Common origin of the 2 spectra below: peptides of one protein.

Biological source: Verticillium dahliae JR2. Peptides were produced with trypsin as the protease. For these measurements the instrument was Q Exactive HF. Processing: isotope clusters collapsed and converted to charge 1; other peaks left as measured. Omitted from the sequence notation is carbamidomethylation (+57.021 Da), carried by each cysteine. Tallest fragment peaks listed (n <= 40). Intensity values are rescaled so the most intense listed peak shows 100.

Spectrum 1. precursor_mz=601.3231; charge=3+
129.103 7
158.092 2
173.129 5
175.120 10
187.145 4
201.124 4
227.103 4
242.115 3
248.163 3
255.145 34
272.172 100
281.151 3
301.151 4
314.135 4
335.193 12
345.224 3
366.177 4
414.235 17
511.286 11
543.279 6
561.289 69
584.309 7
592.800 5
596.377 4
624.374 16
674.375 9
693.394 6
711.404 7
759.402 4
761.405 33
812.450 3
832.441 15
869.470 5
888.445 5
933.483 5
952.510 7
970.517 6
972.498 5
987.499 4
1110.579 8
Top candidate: KGDLPISTGTASLPESTK
Match confidence: 99%
Fragment matches: y_1-H2O+ 129.103, IS-CO internal 173.129, IS internal 201.124, PE internal 227.103, y_2+ 248.163, y_5++ 281.151, b_3+ 301.151, PES internal 314.135, y_3+ 335.193, b_4+ 414.235, b_5+ 511.286, y_5-H2O+ 543.279, y_5+ 561.289, a_6+ 596.377, b_6+ 624.374, y_6+ 674.375, b_7-H2O+ 693.394, b_7+ 711.404, y_7+ 761.405, b_8+ 812.450, y_8+ 832.441, b_9+ 869.470, y_9+ 933.483, b_10-H2O+ 952.510, b_10+ 970.517, y_10-H2O+ 972.498, b_12-H2O+ 1110.579

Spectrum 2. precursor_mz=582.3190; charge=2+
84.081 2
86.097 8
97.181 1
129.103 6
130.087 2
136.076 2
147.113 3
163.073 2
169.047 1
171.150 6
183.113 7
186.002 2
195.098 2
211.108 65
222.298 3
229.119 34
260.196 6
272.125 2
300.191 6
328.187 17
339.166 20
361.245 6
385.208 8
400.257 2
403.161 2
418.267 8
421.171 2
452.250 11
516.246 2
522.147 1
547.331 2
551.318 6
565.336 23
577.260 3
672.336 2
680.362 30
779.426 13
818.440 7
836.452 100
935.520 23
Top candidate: (ac)-SVVGVDFGTLK
Match confidence: 99%
Fragment matches: imm(K-NH3) 84.081, imm(L/I) 86.097, y_1-H2O+ 129.103, y_1-NH3+ 130.087, y_1+ 147.113, b_2-H2O+ 211.108, b_2+ 229.119, y_2+ 260.196, GVD internal 272.125, a_3+ 300.191, b_3+ 328.187, y_3+ 361.245, b_4+ 385.208, y_4-H2O+ 400.257, y_4+ 418.267, DFGT internal 421.171, y_5+ 565.336, y_6+ 680.362, y_7+ 779.426, y_8-H2O+ 818.440, y_8+ 836.452, y_9+ 935.520

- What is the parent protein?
  Heat shock protein Hsp88 (BJF96_g2480, A0A2J8CB36).

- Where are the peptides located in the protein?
  SVVGVDFGTLK (2-12), KGDLPISTGTASLPESTK (544-561).

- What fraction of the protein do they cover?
  4% (29 of 719 residues).